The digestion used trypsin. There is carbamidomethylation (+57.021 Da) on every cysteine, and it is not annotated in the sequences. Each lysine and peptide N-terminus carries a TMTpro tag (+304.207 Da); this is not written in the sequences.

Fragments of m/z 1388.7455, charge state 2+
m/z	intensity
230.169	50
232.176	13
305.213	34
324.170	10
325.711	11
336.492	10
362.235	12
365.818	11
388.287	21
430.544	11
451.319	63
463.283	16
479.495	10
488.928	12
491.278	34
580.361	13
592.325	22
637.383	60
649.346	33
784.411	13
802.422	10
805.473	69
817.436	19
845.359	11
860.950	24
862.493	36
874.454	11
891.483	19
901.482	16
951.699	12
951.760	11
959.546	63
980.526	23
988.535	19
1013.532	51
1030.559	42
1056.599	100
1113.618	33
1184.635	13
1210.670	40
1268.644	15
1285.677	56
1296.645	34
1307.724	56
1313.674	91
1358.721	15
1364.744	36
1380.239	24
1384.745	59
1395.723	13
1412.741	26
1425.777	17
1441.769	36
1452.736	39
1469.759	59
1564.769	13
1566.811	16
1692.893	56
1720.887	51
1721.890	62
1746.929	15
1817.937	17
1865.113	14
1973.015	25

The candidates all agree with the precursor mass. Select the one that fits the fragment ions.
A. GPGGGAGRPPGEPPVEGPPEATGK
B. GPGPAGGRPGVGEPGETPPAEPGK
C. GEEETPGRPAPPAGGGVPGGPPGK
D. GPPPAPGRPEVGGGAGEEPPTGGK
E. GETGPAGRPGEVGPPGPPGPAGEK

E

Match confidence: 0.99
Assignments:
cleaved tag 305.213
b1 362.235
y1 451.319
a2 463.283
b2 491.278
y2 580.361
b3 592.325
y3 637.383
b4 649.346
y5 805.473
b6 817.436
b16 2+ 860.950
y6 862.493
b7 874.454
y7 959.546
y18 2+ 980.526
b8-NH3 1013.532
b8 1030.559
y8 1056.599
y9 1113.618
b10 1184.635
y10 1210.670
a11 1285.677
b11-NH3 1296.645
y11 1307.724
b11 1313.674
y12 1364.744
p-NH3 2+ 1380.239
a12 1384.745
b12-NH3 1395.723
b12 1412.741
a13 1441.769
b13-NH3 1452.736
b13 1469.759
b14 1566.811
a16 1692.893
b16 1720.887
b16 iso1 1721.890
y16 1746.929
b17 1817.937